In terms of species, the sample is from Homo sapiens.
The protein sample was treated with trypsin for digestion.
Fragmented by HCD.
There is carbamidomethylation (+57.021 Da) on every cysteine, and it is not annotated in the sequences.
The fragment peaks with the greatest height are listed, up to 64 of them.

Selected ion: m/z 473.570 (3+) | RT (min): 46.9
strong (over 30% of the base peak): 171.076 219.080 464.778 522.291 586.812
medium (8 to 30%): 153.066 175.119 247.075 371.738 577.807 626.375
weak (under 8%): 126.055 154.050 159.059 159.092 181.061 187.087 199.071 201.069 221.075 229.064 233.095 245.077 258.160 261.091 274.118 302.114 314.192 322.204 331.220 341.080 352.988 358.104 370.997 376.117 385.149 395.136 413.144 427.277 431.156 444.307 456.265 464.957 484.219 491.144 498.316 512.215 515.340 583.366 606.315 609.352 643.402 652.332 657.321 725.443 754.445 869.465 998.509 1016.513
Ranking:
1) DMEDWVQAIRR (prob. 90%)
Modified residues: none | Calculated mass: 1417.6772 Da | Explained intensity: 73% | Bonds covered: 10 of 10 | Protein match: Rho GTPase-activating protein 22 (ARHGAP22, Q7Z5H3) | Residues: 132-142 | Protein's organism: Homo sapiens | Stretches of unproven order: none
Fragment matches: 175.119 y1+; 331.220 y2+; 444.307 y3+; 515.340 y4+; 643.402 y5+; 322.204 y5++; 371.738 y6++; 464.778 y7++; 522.291 y8++; 586.812 y9++; 652.332 y10++; 247.075 b2+; 376.117 b3+; 491.144 b4+; 314.192 y2-NH3+; 427.277 y3-NH3+; 498.316 y4-NH3+; 626.375 y5-NH3+; 725.443 y6-NH3+; 456.265 y7-NH3++; 577.807 y9-H2O++; 229.064 b2-H2O+; 358.104 b3-H2O+; 219.080 a2+; 233.095 int. ME-CO; 245.077 int. ED; 261.091 int. ME; 274.118 int. DW-CO; 302.114 int. DW; 413.144 int. EDW-H2O; 431.156 int. EDW; 159.092 immonium W